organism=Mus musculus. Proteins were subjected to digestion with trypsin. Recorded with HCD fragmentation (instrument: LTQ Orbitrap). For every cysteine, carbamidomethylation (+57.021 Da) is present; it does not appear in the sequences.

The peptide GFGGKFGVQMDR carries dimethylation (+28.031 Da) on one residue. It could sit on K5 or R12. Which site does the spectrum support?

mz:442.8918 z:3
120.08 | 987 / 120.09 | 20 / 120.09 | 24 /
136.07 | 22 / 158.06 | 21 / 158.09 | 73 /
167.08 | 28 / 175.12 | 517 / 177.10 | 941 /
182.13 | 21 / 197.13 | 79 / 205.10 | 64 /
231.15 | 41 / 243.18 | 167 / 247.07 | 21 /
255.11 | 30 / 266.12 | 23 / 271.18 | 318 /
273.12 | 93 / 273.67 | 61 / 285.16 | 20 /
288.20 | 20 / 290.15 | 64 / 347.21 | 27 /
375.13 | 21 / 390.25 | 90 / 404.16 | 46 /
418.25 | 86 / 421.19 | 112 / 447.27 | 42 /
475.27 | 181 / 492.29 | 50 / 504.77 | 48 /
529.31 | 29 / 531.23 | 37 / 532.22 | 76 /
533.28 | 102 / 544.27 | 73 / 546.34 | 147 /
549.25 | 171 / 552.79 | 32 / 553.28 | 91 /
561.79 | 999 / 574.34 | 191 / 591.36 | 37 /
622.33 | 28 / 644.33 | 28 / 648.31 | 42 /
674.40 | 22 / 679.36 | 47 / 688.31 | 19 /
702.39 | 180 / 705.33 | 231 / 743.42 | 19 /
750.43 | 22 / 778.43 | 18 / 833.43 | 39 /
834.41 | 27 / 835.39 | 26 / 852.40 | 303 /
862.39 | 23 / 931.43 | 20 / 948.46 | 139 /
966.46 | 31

Localized to K5: GFGGK(me2)FGVQMDR. K5, not R12, is consistent with y1 at 175.12, y6 at 705.33 and y7 at 852.40.

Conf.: fairly confident
Peaks accounted for: immonium F = 120.08, y1-NH3 = 158.09, y1 = 175.12, a2 = 177.10, b2 = 205.10, int(MD) = 247.07, y4-H2O++ = 266.12, int(GGK(me2)) = 271.18, y2-NH3 = 273.12, int(GVQ) = 285.16, y2 = 290.15, int(QMD) = 375.13, y3-NH3 = 404.16, int(FGGK(me2)) = 418.25, y3 = 421.19, a5 = 447.27, b5 = 475.27, y8++ = 504.77, y4-H2O = 531.23, y4-NH3 = 532.22, y9++ = 533.28, y4 = 549.25, y10-H2O++ = 552.79, y10-NH3++ = 553.28, y10++ = 561.79, b6 = 622.33, y5 = 648.31, b7 = 679.36, y6-NH3 = 688.31, y6 = 705.33, a8 = 750.43, b8 = 778.43, y7-NH3 = 835.39, y7 = 852.40